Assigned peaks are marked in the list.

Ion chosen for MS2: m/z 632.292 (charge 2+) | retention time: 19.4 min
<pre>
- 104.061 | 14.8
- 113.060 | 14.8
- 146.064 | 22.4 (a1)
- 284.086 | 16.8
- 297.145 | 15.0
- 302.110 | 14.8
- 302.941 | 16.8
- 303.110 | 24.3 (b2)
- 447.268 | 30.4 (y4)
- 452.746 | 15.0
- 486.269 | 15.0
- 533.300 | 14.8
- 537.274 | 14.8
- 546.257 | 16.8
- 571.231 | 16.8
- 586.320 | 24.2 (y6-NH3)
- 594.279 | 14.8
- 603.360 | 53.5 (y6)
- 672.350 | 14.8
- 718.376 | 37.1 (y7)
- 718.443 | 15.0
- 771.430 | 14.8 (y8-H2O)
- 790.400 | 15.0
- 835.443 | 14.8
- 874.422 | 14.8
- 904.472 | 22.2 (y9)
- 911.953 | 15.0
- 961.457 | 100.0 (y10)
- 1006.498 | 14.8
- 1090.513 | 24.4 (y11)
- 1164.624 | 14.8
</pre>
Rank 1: [Acetyl]-MEGDADGVKSGR
Conf.: strong, 90%
Modifications: acetylation on the N-terminus
Elemental formula: C49H82N16O21S
Calculated monoisotopic mass: 1262.5561 Da
Cleavages seen: 6 of 11
Neutral mass: 1262.569 Da
Residues whose order the peaks leave open: D4-A5, G7-V8, K9-R12

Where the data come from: The study covers Arabidopsis thaliana and Zea mays. Protease for the digest: trypsin. The instrument used was TripleTOF 5600.